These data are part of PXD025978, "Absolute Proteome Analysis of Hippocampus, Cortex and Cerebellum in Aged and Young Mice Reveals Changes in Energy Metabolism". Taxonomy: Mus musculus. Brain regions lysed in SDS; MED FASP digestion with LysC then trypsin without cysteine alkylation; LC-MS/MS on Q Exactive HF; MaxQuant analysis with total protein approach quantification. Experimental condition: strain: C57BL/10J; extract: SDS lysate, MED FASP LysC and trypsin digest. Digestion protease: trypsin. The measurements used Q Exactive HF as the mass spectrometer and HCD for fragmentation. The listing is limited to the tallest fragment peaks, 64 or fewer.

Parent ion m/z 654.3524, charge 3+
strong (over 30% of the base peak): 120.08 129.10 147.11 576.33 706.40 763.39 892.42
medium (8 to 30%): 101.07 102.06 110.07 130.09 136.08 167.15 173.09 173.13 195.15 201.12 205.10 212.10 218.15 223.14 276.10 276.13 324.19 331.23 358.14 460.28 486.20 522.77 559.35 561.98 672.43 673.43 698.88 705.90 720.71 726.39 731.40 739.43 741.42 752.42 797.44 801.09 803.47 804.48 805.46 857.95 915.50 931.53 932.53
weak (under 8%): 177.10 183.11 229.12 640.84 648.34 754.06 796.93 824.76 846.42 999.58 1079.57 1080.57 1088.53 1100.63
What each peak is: 147.11 y1 | 739.43 y6 | 999.58 y8 | 1100.63 y9 | 705.90 y12(2+) | 741.42 y13(2+) | 205.10 b2 | 129.10 y1-H2O | 130.09 y1-NH3 | 796.93 y14-NH3(2+) | 177.10 a2 | 648.34 prec-H2O(3+) | 101.07 Q immonium | 102.06 E immonium | 110.07 H immonium | 120.08 F immonium | 706.40 y12(2+) iso1 | 797.44 y14-NH3(2+) iso1
Best candidate: FGFQAPNVTFLHGRIEK, probability 0.90
Mods: none | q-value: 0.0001 | Species: Mus musculus | Precursor neutral mass: 1960.035 Da | Order taken from the database: F1-G2, F3-Q4, P6-V8, F10-L11, H12-E16
Apparently also in the isolation window: EVM(+15.99)QMLVELAK (2+, m/z 653.84): 218.15 y2 | 229.12 b2 | 331.23 y3 | 460.28 y4 | 559.35 y5 | 672.43 y6 | 803.47 y7 | 931.53 y8